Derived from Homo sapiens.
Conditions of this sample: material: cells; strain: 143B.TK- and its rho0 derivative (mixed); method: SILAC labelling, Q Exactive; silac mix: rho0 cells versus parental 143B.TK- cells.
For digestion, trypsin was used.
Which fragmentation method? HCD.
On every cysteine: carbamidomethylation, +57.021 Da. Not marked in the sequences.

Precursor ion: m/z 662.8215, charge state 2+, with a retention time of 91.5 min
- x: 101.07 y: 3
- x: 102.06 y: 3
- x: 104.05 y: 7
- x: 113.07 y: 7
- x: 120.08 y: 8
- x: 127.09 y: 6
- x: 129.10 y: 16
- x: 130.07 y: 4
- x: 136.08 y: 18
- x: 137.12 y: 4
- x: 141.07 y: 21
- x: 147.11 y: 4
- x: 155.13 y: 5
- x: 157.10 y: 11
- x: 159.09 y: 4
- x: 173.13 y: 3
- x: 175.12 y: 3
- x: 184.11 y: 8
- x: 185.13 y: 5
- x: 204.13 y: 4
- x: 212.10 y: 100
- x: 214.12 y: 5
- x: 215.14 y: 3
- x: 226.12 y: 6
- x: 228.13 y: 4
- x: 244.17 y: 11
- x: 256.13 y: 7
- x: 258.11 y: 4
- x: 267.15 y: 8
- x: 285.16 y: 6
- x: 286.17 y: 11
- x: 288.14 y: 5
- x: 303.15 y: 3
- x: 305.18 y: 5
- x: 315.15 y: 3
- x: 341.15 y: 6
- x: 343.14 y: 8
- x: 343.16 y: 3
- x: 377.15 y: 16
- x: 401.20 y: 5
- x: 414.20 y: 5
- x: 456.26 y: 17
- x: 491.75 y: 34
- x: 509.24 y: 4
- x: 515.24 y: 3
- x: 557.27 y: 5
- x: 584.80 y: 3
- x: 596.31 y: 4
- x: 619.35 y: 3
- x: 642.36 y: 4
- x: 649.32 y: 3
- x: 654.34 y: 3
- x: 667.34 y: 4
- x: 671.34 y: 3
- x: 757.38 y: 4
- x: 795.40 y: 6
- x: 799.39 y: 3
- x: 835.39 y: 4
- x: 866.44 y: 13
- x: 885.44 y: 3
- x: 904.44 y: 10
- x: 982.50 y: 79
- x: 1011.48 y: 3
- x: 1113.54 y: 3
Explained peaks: 212.10 is b2, 982.50 is y9, 491.75 is y9^2, 141.07 is b1, 456.26 is y4, 184.11 is a2, 343.14 is b3, 104.05 is M immonium, 113.07 is a1, 226.12 is int(PQ), 341.15 is int(PQD), 557.27 is y10^2, 642.36 is y6, 757.38 is y7, 175.12 is y1, 315.15 is a3, 1113.54 is y10, 101.07 is Q immonium, 885.44 is y8
Best match: [Carbamyl]-PAMPQDSVPSPR
Conf.: 0.99
Also possible: n/a
Molecular formula: C55H89N17O19S
Explained intensity: 55%
Backbone bonds with an ion: 8 of 11
From protein: ATP-citrate synthase (ACLY, P53396)
Residues: 472-483
Precursor neutral mass: 1323.628 Da